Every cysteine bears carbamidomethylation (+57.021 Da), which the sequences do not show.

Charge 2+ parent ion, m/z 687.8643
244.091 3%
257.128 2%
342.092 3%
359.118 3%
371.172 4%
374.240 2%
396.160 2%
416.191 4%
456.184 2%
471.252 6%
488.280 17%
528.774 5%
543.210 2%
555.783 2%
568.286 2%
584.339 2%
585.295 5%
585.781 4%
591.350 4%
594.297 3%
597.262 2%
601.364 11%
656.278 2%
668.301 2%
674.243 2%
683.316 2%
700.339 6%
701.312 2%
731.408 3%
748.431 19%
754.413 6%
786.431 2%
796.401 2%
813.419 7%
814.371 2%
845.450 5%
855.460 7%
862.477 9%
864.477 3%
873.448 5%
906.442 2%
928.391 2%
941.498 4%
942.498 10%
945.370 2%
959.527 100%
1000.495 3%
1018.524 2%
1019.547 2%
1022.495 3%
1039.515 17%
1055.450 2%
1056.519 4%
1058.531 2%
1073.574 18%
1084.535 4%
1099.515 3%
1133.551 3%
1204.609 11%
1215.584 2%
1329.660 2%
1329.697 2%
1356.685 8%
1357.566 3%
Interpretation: AVMNPNFLNNLK
Estimated confidence: 0.99
PTMs: none
Chemical formula: C61H99N17O17S
Share of listed intensity explained: 60%
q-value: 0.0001
Neutral mass: 1373.714 Da
Residues the ladder does not order: A1-V2, N10-K12
Explained peaks:
ion	m/z
y3	374.240
b4	416.191
y4-NH3	471.252
y4	488.280
y9-NH3^2	528.774
y5-NH3	584.339
y10-NH3^2	594.297
y5	601.364
internal PNFLNN	700.339
y6-NH3	731.408
y6	748.431
y7-NH3	845.450
y7	862.477
y8-NH3	942.498
y8	959.527
y9	1073.574
y10	1204.609
Likely also present: DQDYTYMILSK [z=2] - b2 244.091, b3 359.118, y5 591.350, y6 754.413, y7 855.460, y8 1018.524, y9 1133.551

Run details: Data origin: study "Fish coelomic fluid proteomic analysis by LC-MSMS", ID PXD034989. The sample was digested using trypsin. Instrument: timsTOF Pro.